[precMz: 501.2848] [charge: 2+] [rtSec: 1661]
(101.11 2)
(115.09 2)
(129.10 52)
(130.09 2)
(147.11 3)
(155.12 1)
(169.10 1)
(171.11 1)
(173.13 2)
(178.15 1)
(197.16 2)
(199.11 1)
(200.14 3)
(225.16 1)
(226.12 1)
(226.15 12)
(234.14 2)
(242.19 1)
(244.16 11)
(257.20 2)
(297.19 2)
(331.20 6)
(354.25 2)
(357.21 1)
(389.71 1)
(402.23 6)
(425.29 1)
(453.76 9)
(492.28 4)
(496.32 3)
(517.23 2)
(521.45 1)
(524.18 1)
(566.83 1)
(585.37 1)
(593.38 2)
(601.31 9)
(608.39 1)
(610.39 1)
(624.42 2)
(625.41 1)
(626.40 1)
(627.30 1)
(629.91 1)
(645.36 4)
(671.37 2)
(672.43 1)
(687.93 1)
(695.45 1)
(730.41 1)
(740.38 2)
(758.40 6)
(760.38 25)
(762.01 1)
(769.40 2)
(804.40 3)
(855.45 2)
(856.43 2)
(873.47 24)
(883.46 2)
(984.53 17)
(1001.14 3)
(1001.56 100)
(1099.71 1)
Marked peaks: 1001.56: precursor, 129.10: y1-H2O, 760.38: y7, 873.47: y8, 226.15: y2-H2O, 244.16: y2, 758.40: b7, 331.20: y3, 645.36: y6, 492.28: precursor-H2O++, 147.11: y1, 740.38: b7-H2O, 130.09: y1-NH3, 671.37: b6, 856.43: y8-NH3, 101.11: a1, 855.45: b8, 242.19: b2, 730.41: a7, 225.16: b2-NH3, 357.21: b3
Candidate: KIDSNISPK
Confidence: 55%
Other contenders: KLDSQVSPK, 40%

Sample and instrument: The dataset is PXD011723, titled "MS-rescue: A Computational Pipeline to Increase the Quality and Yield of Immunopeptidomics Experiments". Derived from Homo sapiens. Prep note: protease digestion skipped. The peptides were measured on Orbitrap Fusion Lumos.